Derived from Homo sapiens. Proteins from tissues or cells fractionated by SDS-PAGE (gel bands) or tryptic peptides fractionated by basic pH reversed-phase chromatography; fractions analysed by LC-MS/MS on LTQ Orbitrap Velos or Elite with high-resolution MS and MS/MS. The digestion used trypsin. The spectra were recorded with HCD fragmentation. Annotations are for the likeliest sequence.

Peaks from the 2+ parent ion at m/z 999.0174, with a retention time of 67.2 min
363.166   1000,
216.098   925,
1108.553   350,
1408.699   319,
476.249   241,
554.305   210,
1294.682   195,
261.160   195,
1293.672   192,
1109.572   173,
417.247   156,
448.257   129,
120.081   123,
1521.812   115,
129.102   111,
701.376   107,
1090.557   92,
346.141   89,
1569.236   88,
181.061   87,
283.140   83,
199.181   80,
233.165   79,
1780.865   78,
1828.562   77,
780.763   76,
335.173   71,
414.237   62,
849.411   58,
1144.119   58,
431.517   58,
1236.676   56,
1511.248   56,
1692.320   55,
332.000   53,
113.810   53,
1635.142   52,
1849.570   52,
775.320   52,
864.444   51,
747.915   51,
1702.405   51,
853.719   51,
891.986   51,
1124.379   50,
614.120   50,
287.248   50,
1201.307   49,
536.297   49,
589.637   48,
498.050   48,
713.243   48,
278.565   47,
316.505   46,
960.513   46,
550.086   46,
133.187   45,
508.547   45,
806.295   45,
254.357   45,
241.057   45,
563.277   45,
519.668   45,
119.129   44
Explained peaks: 120.08 [imm. F] | 129.10 [y1-H2O] | 216.10 [b2] | 261.16 [y2] | 335.17 [a3] | 346.14 [b3-NH3] | 363.17 [b3] | 414.24 [int IN[Deamidated]GK] | 417.25 [y4] | 448.26 [a4] | 476.25 [b4] | 554.31 [y5] | 701.38 [y6] | 864.44 [y7] | 1108.55 [y9] | 1236.68 [y10] | 1293.67 [y11] | 1294.68 [y11 iso1] | 1408.70 [y12] | 1521.81 [y13]
Top candidate: SQFLIN[Deamidated]GKPFYFHGVNK (99%)
Share of listed intensity explained: 64%
Order not fixed by the main ion series: S1-Q2, P9-F10, G14-V15, N16-K17